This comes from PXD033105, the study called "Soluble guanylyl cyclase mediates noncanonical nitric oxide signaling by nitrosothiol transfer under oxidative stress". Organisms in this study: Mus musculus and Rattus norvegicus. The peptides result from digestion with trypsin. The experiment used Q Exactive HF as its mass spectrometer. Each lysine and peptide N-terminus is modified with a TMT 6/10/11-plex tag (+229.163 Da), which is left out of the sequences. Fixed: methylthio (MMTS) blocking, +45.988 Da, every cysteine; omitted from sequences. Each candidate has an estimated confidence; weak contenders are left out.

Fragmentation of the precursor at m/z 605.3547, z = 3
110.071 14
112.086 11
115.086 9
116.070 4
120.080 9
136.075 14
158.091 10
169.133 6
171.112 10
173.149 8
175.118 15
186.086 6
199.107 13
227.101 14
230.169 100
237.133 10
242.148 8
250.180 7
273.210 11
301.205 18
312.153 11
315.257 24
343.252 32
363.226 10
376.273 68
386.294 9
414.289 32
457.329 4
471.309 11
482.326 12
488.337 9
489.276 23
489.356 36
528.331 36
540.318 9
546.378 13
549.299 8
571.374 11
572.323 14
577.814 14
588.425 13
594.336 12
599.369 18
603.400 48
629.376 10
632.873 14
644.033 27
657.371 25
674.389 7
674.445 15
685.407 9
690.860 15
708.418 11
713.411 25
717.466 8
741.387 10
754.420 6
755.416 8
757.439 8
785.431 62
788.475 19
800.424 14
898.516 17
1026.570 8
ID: LANEQIQNAGGLK
Est. probability: 99%
Runners-up: none found
Matched intensity: 53%
Residues whose order the peaks leave open: N8-A9
Identified fragments: 230.169 -> intact tag, 376.273 -> y1, 785.431 -> b5, 603.400 -> y4, 489.356 -> y2, 528.331 -> b3, 343.252 -> b1, 414.289 -> b2, 657.371 -> b4, 315.257 -> a1, 788.475 -> y6, 898.516 -> b6, 546.378 -> y3, 158.091 -> internal AN-CO, 171.112 -> internal GL, 629.376 -> a4, 386.294 -> a2, 242.148 -> internal QI, 1026.570 -> b7, 757.439 -> a5, 186.086 -> internal AN